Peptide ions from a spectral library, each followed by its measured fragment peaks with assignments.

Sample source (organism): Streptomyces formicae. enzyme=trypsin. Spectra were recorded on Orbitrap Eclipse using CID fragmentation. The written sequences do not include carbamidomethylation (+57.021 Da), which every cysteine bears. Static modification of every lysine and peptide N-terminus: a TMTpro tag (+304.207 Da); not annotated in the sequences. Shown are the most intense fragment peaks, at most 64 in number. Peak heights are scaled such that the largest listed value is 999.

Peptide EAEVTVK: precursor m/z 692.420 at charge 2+
230.179 62
305.233 48
406.193 38
434.265 411 b1
451.317 713 y1
505.338 218
549.449 41
550.320 299
624.390 112
634.368 501
635.244 92
639.809 129
651.436 529 y3
652.480 53
657.305 89
657.675 96
661.485 62
662.403 40
664.281 41
665.645 45
666.149 188
670.392 154
671.065 145
671.695 55
674.182 98
674.557 90
683.388 400 precursor-H2O 2+
683.940 142
733.397 433 b4
734.289 50
750.533 360
751.497 82
760.366 74
760.700 39
779.346 39
790.464 35
816.466 50 b5-H2O
834.466 317 b5
879.537 251 y5
889.400 37
915.520 286 b6-H2O
916.582 35
933.516 396 b6
950.566 564 y6
951.586 126
959.759 39
960.500 71
960.959 72
1079.597 128
1151.651 69
1152.640 72
1154.668 322
1205.737 51
1208.682 52
1209.577 38
1211.640 38
1222.704 407
1223.707 772
1224.646 288
1225.667 423
1226.671 999
1228.686 599
1230.717 82
1254.777 48
Posterior probability: 0.99

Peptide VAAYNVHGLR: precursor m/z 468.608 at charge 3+
136.055 98
175.068 79
228.102 110
241.634 280
278.054 111
291.185 110 y5 2+
345.233 519 y3
346.155 67
348.179 155
355.184 78
387.277 380
387.753 400
404.344 100
412.200 170
427.634 113
429.703 143
430.294 93
433.130 63
440.240 78
446.280 77
448.428 70
450.355 75
451.319 77
456.793 90
459.248 105
459.727 260
461.693 59
462.959 999
475.315 141 b2
482.253 906
483.200 155
492.254 78 y9-NH3 2+
502.244 63
502.814 152
516.310 60
530.436 337
531.384 60
531.859 160
532.346 74
546.348 792 b3
547.344 127 b3 M+1
558.806 67 b8 2+
559.360 119
581.371 207 y5
588.353 240
592.432 94
615.566 197
623.785 100
624.352 108
625.462 92
629.353 210
630.336 286
631.325 81
695.392 217 y6
709.424 280 b4
755.445 63
776.427 95
778.473 76
779.487 67
780.494 96
781.465 78
823.456 462 b5
922.564 185 b6
923.540 58
Posterior probability: 0.99